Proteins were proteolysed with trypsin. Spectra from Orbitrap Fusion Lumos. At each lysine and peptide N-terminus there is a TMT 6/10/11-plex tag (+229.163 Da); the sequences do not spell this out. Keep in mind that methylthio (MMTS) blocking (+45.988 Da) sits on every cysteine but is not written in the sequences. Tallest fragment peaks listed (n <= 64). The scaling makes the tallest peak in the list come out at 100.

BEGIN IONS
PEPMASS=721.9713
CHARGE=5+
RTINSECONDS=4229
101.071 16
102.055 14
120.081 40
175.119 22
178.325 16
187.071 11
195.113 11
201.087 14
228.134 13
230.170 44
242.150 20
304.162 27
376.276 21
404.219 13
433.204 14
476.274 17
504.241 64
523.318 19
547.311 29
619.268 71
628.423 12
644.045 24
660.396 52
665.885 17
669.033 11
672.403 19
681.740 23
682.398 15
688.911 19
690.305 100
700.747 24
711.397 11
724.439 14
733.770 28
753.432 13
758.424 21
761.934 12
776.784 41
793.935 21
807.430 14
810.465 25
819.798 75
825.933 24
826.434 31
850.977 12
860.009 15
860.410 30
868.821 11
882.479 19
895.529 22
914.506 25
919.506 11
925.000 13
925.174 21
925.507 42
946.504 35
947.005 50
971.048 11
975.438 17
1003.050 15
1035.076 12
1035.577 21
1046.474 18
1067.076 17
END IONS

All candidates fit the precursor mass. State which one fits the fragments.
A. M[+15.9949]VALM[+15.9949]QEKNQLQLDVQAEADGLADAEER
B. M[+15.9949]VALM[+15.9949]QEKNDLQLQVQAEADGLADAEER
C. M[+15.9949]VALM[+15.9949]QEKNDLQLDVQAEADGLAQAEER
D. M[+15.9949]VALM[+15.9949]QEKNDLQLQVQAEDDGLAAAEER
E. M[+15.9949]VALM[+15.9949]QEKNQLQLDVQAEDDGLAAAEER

(B)
Ion matches (b and y): 15 for A, 19 for B, 13 for C, 15 for D and 11 for E.

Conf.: 99%
Fragment ions: Q immonium = 101.071 | E immonium = 102.055 | y1 = 175.119 | tag ion = 230.170 | int. GLA = 242.150 | y2 = 304.162 | y3 = 433.204 | b2 = 476.274 | y4 = 504.241 | b3 = 547.311 | y5 = 619.268 | b4 = 660.396 | y6 = 690.305 | b8++ = 711.397 | b5 = 807.430 | b10++ = 825.933 | b10++ isotope = 826.434 | y8 = 860.410 | b11++ = 882.479 | b12++ = 946.504 | b12++ isotope = 947.005 | y9 = 975.438 | b13++ = 1003.050 | y10 = 1046.474 | b14++ = 1067.076